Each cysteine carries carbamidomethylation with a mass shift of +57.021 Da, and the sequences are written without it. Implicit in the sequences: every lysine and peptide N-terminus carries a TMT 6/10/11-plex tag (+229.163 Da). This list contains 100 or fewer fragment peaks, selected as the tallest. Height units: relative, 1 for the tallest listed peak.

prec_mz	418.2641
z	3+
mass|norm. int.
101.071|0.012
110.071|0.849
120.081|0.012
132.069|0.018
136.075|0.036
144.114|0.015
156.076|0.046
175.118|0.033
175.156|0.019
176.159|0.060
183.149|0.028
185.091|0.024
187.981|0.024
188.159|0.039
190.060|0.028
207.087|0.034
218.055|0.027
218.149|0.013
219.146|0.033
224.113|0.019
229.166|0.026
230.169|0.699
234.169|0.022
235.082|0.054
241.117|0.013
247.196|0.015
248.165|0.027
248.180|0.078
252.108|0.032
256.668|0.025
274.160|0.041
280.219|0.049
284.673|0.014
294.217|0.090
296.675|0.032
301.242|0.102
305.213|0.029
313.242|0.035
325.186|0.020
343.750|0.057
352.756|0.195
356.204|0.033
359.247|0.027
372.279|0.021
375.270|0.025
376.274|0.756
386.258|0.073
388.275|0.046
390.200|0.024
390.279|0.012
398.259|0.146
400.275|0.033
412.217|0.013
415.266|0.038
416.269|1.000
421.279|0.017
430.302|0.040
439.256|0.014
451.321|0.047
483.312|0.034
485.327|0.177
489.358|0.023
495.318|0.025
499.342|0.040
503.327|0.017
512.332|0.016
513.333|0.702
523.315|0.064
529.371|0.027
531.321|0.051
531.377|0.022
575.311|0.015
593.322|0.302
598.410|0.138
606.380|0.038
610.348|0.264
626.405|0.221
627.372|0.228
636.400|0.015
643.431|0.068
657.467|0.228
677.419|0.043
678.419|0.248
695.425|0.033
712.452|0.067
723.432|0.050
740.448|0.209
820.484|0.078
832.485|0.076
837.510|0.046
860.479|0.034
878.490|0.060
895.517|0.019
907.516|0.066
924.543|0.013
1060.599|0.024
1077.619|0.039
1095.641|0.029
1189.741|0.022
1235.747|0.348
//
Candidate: VSPLNHK, near certain
Modified residues: only the fixed ones
Formula: C51[13C]8H99N13[15N]2O14
Calculated mass: 1251.7705 Da
Mass error: -0.0 ppm
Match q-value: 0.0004
Species: Nematostella vectensis
Stretches of unproven order: P3-L4
Assigned peaks:
376.274	y1
627.372	y3
837.510	y5
924.543	y6
416.269	b2
626.405	b4
740.448	b5
439.256	b6^2
359.247	y1-NH3
610.348	y3-NH3
820.484	y5-NH3
907.516	y6-NH3
398.259	b2-H2O
860.479	b6-NH3
301.242	a1
388.275	a2
485.327	a3
598.410	a4
712.452	a5
185.091	int. SP
224.113	int. NH-CO
252.108	int. NH
325.186	int. PLN
412.217	int. SPLN
110.071	immonium H
230.169	whole tag

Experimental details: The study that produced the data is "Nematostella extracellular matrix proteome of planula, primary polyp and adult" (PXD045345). Organism(s): Nematostella vectensis. Recorded for this sample: material: decellularized mesoglea (extracellular matrix). The proteins were cleaved with trypsin. Data were collected on Q Exactive.